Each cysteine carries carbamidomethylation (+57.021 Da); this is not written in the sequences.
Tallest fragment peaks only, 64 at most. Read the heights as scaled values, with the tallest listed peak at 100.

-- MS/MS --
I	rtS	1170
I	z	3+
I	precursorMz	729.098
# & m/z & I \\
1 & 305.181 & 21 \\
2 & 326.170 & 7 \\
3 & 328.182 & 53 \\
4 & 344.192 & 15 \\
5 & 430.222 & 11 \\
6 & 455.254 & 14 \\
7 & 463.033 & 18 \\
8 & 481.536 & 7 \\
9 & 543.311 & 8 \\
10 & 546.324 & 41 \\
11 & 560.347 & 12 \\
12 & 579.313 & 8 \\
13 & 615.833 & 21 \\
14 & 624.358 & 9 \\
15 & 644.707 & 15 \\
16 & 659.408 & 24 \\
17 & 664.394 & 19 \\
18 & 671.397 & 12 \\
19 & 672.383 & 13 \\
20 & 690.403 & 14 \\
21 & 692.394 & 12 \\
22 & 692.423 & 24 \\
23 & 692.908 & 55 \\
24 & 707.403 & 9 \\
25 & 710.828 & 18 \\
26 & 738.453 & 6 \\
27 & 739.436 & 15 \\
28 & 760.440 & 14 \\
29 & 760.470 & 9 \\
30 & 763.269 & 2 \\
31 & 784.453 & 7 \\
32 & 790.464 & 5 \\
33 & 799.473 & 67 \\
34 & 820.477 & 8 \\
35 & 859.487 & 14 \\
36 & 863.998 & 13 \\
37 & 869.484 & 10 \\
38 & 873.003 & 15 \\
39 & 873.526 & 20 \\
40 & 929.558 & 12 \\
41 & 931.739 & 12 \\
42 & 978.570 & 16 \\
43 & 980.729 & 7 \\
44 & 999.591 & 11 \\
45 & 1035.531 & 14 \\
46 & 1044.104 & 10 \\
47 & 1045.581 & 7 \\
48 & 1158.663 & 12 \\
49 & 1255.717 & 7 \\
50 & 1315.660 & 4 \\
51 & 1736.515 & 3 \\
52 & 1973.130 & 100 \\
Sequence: VIDLFTIKPLDAVTIIQSAK, probability 99%
PTMs: none | Share of listed intensity explained: 51% | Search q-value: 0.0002 | Species: Mus musculus | Stretches of unproven order: V1-I2, T6-I7, K8-P9, A12-V13, I16-Q17, S18-K20
Fragment matches: 1973.130 = y18, 799.473 = y15++, 328.182 = b3, 546.324 = y5, 659.408 = y6, 692.423 = y13++, 305.181 = y3, 978.570 = y18-NH3++, 873.003 = y16++, 863.998 = y16-H2O++, 929.558 = y17++, 1158.663 = y11, 760.470 = y7, 820.477 = b15++, 784.453 = b7-H2O, 1255.717 = b11, 326.170 = int(PLD), 1045.581 = y10, 790.464 = y15-H2O++

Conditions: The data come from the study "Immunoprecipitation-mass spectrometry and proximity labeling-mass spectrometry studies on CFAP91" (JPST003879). The biological material was derived from Mus musculus. Recorded for this sample: method: nanoLC-MS/MS, timsTOF Pro. The protease here was trypsin.